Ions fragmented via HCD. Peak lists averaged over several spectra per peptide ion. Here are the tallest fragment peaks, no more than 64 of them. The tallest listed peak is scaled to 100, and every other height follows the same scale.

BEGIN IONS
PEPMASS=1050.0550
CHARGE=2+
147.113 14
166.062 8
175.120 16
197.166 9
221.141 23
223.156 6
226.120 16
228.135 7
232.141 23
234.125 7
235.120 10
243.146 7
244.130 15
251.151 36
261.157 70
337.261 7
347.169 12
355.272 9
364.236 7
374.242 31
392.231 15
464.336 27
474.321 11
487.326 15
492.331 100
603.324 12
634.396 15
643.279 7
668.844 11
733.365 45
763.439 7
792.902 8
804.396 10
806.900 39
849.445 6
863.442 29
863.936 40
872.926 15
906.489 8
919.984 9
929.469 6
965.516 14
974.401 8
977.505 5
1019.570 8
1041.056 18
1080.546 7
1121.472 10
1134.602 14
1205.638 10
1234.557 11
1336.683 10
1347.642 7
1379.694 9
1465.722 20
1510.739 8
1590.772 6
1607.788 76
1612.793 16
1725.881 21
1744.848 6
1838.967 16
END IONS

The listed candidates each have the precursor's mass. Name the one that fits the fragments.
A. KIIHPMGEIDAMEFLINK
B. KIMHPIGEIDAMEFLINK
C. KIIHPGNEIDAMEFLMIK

The answer is KIIHPMGEIDAMEFLINK, option A.

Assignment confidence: confident, 99%
Explained peaks: y1 (147.113), internal IH-CO (223.156), internal IN (228.135), internal HP (235.120), y2-H2O (243.146), y2-NH3 (244.130), internal IH (251.151), y2 (261.157), b3-H2O (337.261), b3 (355.272), internal IIH (364.236), y3 (374.242), a4 (464.336), b4-H2O (474.321), y4 (487.326), b4 (492.331), b11^2 (603.324), y5 (634.396), internal PMGEID (643.279), b12^2 (668.844), b13^2 (733.365), y6 (763.439), y14^2 (804.396), b14^2 (806.900), b15^2 (863.442), b15^2 M+1 (863.936), y15^2 (872.926), b8 (906.489), b16^2 (919.984), y16^2 (929.469), y8 (965.516), y17-NH3^2 (977.505), b9 (1019.570), prec-H2O^2 (1041.056), y9 (1080.546), b10 (1134.602), b11 (1205.638), b12 (1336.683), y12 (1379.694), b13 (1465.722), y13 (1510.739), y14-NH3 (1590.772), y14 (1607.788), b14 (1612.793), b15 (1725.881), y15 (1744.848), b16 (1838.967)